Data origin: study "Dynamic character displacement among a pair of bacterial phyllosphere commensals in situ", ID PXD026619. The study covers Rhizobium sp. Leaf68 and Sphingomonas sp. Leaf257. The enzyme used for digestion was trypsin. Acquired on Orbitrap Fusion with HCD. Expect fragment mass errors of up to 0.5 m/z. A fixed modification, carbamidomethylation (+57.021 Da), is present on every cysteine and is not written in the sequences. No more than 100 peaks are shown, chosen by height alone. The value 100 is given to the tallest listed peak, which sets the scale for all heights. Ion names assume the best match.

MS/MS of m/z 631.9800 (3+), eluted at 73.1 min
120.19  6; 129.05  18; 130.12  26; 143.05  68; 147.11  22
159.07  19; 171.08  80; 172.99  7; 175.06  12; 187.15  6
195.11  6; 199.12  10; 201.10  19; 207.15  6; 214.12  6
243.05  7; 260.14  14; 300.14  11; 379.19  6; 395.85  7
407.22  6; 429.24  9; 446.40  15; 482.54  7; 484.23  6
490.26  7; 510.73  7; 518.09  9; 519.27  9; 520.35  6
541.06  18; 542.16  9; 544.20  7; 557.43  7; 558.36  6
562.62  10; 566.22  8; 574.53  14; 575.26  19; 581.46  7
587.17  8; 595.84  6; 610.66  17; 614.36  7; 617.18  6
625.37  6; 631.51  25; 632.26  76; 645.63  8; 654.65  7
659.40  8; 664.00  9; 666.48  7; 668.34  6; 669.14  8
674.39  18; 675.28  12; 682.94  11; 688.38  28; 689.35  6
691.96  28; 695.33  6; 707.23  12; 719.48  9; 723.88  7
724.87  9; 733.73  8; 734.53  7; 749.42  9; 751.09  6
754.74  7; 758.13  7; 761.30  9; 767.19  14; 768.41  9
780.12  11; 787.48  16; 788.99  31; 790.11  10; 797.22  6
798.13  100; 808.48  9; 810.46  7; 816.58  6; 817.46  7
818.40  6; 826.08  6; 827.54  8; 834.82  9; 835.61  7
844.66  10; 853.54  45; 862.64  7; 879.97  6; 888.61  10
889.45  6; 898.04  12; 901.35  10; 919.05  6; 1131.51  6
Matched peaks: y(14)(2+) 798.13, b(2) 171.08, a(2) 143.05, y(15)-H2O(2+) 853.54, y(14)-H2O(2+) 788.99, y(12)(2+) 691.96, y(5) 688.38, y(1)-NH3 130.12, y(1) 147.11, imm(W) 159.07, y(6) 787.48, y(3) 446.40, y(2) 260.14, y(16)(2+) 898.04, b(3) 300.14, y(12)-H2O(2+) 682.94, y(7) 888.61, b(14)(2+) 724.87, y(3)-NH3 429.24, y(13)(2+) 749.42, y(9)(2+) 566.22, y(15)(2+) 862.64, y(5) isotope 689.35, b(4)-H2O 379.19, y(9) 1131.51, y(7) isotope 889.45
Putative peptide: VAEPDGHGGWTVNQWLK
Probability: 99%
Modifications: none | Calculated monoisotopic mass: 1892.9169 Da | Matched intensity: 45% | Cleavages seen: 12 of 16 | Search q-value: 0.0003 | Source protein: 2,3,4,5-tetrahydropyridine-2,6-dicarboxylate N-succinyltransferase (dapD, A0ABU5LMS2) | Location: 45-61